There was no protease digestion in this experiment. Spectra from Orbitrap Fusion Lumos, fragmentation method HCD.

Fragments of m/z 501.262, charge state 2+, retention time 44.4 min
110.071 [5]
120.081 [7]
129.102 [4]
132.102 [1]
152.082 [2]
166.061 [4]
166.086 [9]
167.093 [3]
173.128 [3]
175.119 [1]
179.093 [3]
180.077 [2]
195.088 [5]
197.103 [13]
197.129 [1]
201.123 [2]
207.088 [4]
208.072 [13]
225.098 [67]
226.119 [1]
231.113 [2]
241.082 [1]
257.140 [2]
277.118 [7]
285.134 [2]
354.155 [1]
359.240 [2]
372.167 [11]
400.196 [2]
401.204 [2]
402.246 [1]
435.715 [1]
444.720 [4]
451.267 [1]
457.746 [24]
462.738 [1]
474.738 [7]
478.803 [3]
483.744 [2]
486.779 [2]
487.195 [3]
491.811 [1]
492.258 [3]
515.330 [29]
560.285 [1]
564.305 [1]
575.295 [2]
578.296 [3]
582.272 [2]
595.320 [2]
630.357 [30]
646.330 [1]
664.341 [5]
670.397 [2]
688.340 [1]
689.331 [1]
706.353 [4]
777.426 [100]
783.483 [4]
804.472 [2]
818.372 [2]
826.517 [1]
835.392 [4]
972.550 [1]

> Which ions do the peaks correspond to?
132.102 → y(1)
359.240 → y(3)
515.330 → y(5)
630.357 → y(6)
777.426 → y(7)
457.746 → y(8)++
225.098 → b(2)
372.167 → b(3)
487.195 → b(4)
400.196 → b(7)++
435.715 → b(8)++
207.088 → b(2)-H2O
354.155 → b(3)-H2O
197.103 → a(2)
492.258 → precursor-H2O++
257.140 → int HF-CO
285.134 → int HF
110.071 → imm. H
120.081 → imm. F

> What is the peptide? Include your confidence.
SHFDGVRAL, secure, 99%

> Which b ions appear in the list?
b2, b3, b4, b7 and b8.